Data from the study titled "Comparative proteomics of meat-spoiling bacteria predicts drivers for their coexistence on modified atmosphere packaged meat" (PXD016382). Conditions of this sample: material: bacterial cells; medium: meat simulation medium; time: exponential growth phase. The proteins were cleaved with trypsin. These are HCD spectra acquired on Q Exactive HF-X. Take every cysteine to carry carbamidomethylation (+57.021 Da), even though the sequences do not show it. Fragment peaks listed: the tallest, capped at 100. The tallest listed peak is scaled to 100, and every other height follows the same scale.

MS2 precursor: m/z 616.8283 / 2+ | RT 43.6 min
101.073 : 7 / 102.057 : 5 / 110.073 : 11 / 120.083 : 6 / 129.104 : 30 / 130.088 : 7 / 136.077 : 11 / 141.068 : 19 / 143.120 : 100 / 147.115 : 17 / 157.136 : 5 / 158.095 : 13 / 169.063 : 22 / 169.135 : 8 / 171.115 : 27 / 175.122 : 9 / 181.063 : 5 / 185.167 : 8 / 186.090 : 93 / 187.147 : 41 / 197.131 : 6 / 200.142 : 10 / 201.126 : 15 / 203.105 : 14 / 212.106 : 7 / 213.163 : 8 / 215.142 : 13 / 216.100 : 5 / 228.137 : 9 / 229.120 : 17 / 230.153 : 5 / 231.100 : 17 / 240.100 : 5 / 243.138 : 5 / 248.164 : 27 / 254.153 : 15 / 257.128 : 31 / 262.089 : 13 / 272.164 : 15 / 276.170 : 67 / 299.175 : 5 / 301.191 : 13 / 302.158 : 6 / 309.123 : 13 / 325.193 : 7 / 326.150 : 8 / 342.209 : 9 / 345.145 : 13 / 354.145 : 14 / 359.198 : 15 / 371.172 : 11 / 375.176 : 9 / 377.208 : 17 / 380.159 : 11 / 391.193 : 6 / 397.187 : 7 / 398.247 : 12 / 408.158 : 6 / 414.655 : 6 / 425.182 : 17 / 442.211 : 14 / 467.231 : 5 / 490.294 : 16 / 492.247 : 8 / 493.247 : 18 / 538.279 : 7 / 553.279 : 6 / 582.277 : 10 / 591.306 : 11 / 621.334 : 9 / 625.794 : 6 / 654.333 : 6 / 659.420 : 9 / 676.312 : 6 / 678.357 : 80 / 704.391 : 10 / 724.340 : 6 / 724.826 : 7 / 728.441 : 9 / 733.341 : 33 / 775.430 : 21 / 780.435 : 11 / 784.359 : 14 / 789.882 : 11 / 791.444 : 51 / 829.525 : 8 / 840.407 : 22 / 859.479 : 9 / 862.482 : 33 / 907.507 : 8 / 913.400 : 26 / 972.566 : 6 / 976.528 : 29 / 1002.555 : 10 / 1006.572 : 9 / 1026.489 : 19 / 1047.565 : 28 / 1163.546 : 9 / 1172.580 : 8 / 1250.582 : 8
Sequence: ANANALGMIETK
Conf.: 0.99
Also possible: none found
Bonds covered: 10 of 11
Source protein: BMC domain-containing protein (RAK27_04080, A0AAW9K0D6)
Organism: Carnobacterium maltaromaticum
Observed mass: 1231.642 Da
Fragment matches:
y1	147.115
y2	248.164
y3	377.208
y4	490.294
y5	621.334
y6	678.357
y7	791.444
y8	862.482
y9	976.528
y10	1047.565
b2	186.090
b3	257.128
b4	371.172
b5	442.211
y1-H2O	129.104
y1-NH3	130.088
y2-H2O	230.153
y3-H2O	359.198
b2-NH3	169.063
b3-NH3	240.100
b4-NH3	354.145
b5-NH3	425.182
a2	158.095
NAL internal	299.175
LGM internal	302.158
imm(E)	102.057
Probable second peptide in the scan: GITINTSHIEYETDTR, charge 3, m/z 617.31; its peaks: b2 171.115, y1 175.122, b3 272.164, y2 276.170, y4 492.247, y6 784.359, y7 913.400, y8 1026.489, y9 1163.546, y10 1250.582